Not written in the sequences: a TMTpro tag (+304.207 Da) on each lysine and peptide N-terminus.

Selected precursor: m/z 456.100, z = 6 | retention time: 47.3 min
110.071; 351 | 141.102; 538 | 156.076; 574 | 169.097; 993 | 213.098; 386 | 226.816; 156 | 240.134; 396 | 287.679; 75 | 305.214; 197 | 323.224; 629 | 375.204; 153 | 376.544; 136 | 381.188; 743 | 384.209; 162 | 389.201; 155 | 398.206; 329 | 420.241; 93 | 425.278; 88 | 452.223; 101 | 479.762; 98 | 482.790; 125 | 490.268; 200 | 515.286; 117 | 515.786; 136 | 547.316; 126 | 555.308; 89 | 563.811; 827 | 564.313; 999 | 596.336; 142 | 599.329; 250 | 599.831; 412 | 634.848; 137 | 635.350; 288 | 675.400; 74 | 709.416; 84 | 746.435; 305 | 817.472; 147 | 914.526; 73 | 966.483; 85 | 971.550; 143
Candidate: DHTHLALNKEDEKIR [90%]
Modifications: only the fixed ones
Explained intensity: 15%
Measured neutral mass: 2730.556 Da
Explained peaks:
y_4++: 425.28
y_5++: 482.79
y_6++: 547.32
b_1: 420.24
b_4++: 398.21
b_6++: 490.27
b_4-H2O++: 389.20
imm(H): 110.07
whole tag: 305.21

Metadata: The digest was prepared with trypsin. Analysis was carried out on Orbitrap Fusion Lumos.